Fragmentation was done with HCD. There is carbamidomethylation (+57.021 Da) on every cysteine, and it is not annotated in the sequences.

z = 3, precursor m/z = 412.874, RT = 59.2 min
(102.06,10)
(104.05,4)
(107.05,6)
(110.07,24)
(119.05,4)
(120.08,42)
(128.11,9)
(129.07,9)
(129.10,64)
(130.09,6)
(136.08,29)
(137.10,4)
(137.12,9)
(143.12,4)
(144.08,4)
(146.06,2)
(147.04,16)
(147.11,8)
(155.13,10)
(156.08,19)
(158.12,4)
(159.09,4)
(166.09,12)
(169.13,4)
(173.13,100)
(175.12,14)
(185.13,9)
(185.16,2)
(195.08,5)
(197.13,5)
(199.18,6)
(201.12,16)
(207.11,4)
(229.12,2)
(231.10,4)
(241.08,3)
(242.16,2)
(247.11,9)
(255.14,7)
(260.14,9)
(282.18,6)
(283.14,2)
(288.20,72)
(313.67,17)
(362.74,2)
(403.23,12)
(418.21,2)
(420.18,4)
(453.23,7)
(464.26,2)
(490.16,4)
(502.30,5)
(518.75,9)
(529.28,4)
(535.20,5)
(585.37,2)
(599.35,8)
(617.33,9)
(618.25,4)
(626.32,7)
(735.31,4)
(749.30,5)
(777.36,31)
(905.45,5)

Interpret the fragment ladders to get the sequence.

The uncharged mass of the precursor at m/z 412.874 (3+) is 1235.600 Da.

y ladder from the C-terminus, baseline water + proton = 19.018:
y1 175.12: +156.10 = R
y2 288.20: +113.08 = L/I
y3 403.23: +115.03 = D
y4 502.30: +99.07 = V
y5 617.33: +115.03 = D
y6 777.36: +160.03 = C(+57.02)
y7 905.45: +128.09 = K
Step from the final y ion to the whole peptide (MH+): 331.16 = an open gap

b-ion ladder, read starting at the N-terminus, from a single proton (1.007):
b2 201.12: +200.11 = a gap consistent with L/I + S, or T + V
b ion 735.31: +534.19 = an open gap

b 201.12 plus y 905.45 differs from the neutral mass plus two protons by 131.04 = M

Combined: [200.11]MKCDVDLR. These steps give only the mass of each gap. Leu and Ile weigh the same, so both are written L.

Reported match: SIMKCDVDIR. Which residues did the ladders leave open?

200.11: SI, 200.116 by calculation
Peptide mass: 1235.600 Da (calculated).

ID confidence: 99%
Ions assigned: {"imm(M)": 104.05, "a2+": 173.13, "y1+": 175.12, "b2+": 201.12, "y2+": 288.20, "y3+": 403.23, "int. MKC": 420.18, "y7++": 453.23, "int. CDVD": 490.16, "y4+": 502.30, "y8++": 518.75, "int. MKCD": 535.20, "y5+": 617.33, "b6+": 735.31, "y6+": 777.36, "y7+": 905.45}